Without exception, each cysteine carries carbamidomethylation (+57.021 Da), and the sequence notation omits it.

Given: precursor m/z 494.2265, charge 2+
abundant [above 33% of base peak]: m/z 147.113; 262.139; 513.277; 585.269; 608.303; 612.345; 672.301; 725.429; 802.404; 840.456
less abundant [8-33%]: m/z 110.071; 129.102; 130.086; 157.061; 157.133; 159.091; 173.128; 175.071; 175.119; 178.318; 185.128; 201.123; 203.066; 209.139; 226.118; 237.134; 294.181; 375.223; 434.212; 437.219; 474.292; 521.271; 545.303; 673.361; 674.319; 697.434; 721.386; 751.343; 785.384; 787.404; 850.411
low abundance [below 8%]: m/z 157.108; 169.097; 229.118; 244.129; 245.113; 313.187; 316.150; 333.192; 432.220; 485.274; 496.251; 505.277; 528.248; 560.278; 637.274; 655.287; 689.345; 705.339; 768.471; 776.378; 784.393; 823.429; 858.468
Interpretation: SDISGSM[+15.9949]FK
Estimated probability: 0.99
Alternatives: none
Mods: oxidation on M7 | Chemical formula: C41H66N10O16S | Precursor error: +0.6 ppm | Bond coverage: 6 of 8
What each peak is:
- y1-H2O, 129.102
- y1-NH3, 130.086
- y1, 147.113
- a2, 175.071
- b2, 203.066
- y2, 294.181
- b3, 316.150
- y5-CH4SO, 521.271
- y4, 528.248
- y5, 585.269
- y6-CH4SO, 608.303
- y6, 672.301
- y7-CH4SO, 721.386
- y7, 785.384
Apparently also in the isolation window: RQLDVLDK, 2+, precursor 493.79. Ions: y2 262.139, y3 375.223, y4 474.292, b4 513.277, b5 612.345, b6 725.429, b7 840.456

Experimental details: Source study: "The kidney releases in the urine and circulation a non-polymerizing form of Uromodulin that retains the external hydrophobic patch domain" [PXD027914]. Sample conditions: organism: Homo sapiens; method: Orbitrap Fusion Lumos, trypsin digest, EThcD. enzyme=trypsin. The method of fragmentation was HCD.